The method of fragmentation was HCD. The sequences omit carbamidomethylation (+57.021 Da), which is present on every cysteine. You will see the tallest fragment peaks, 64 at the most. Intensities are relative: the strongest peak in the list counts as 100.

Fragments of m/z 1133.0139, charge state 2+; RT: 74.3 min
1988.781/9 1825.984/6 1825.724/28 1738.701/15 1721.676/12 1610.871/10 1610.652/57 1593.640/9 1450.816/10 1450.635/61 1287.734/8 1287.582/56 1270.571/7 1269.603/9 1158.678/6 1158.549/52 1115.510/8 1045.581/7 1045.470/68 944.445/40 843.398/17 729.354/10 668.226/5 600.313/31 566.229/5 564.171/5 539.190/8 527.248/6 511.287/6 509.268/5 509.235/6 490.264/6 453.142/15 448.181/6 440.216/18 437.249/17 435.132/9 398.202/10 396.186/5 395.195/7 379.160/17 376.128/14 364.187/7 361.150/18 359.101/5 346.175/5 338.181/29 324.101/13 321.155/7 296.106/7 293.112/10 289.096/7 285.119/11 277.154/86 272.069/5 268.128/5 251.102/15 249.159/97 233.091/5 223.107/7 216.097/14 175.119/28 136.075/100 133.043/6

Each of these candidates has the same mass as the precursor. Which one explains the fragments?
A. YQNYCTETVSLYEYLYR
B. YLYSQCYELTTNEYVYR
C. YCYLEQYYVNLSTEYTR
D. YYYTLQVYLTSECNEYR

Choice B (YLYSQCYELTTNEYVYR). b and y ions matched to peaks: 2 for A, 10 for B, 2 for C and 2 for D.

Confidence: 99%
Identified fragments: 133.043 (imm(C(cam))), 136.075 (imm(Y)), 175.119 (y1), 216.097 (int. SQ), 223.107 (int. YS-CO), 233.091 (int. YS-H2O), 249.159 (a2), 251.102 (int. YS), 277.154 (b2), 289.096 (int. QC), 293.112 (int. YE), 296.106 (int. CY-CO), 321.155 (y2-NH3), 324.101 (int. CY), 338.181 (y2), 346.175 (int. LYS-H2O), 361.150 (int. YSQ-H2O), 364.187 (int. LYS), 376.128 (int. SQC), 379.160 (int. YSQ), 435.132 (int. CYE-H2O), 437.249 (y3), 440.216 (b3), 453.142 (int. CYE), 509.235 (b4-H2O), 527.248 (b4), 539.190 (int. YSQC), 566.229 (int. CYEL), 600.313 (y4), 729.354 (y5), 843.398 (y6), 944.445 (y7), 1269.603 (y10-H2O)